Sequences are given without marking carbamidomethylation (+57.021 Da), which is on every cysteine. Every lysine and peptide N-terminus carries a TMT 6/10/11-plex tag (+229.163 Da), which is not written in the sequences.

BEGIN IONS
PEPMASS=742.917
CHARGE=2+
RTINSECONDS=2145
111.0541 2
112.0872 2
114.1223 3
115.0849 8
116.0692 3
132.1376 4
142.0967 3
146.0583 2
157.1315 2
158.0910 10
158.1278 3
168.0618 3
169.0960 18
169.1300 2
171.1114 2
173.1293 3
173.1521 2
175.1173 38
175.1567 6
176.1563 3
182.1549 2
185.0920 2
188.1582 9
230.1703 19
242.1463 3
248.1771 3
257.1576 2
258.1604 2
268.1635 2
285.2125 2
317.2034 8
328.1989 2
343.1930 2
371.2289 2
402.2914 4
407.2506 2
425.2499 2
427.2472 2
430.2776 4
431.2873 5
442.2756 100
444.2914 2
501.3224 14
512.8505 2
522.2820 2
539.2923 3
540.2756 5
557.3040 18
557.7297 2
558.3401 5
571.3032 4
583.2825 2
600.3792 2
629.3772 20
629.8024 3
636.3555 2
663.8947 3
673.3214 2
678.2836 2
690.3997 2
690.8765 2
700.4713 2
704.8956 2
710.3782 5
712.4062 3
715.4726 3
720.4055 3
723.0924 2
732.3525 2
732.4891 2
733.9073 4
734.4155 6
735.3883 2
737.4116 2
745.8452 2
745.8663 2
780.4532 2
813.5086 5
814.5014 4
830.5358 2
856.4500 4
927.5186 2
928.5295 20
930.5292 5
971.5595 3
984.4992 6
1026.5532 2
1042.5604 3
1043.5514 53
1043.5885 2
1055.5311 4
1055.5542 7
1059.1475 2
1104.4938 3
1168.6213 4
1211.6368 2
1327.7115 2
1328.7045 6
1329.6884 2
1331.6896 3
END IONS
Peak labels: 112.0872: imm. R-NH3, 158.0910: y1-NH3, 169.0960: int. PA, 171.1114: int. AV, 175.1173: y1, 230.1703: cleaved tag, 257.1576: y2-NH3, 268.1635: int. PAV, 317.2034: b1, 328.1989: y3-NH3, 402.2914: a2, 425.2499: y4-NH3, 442.2756: y4, 501.3224: b3, 539.2923: y5-H2O, 540.2756: y5-NH3, 557.3040: y5, 558.3401: b4, 629.3772: b5, 733.9073: precursor-H2O++, 734.4155: precursor-NH3++, 813.5086: b7, 856.4500: y8, 928.5295: b8, 984.4992: y10, 1043.5514: b9, 1055.5542: y11, 1168.6213: y12, 1211.6368: b11
Leading candidate: SIAGALADDPAVR, 99%
Intensity explained: 66%
Observed mass: 1483.819 Da
Order not shown by the fragments: L6-A7, P10-A11

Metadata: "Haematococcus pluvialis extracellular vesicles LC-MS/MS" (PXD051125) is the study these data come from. Recorded for this sample: organism: Haematococcus pluvialis; material: extracellular vesicles from culture medium; treatment: high light (350 µmol/m2/s) and sodium acetate (45 mM) stress; extract: exosome protein extraction kit, tryptic peptides; method: TMT labelling, HPLC fractionation, LC-MS/MS. Peptides were produced with trypsin as the protease.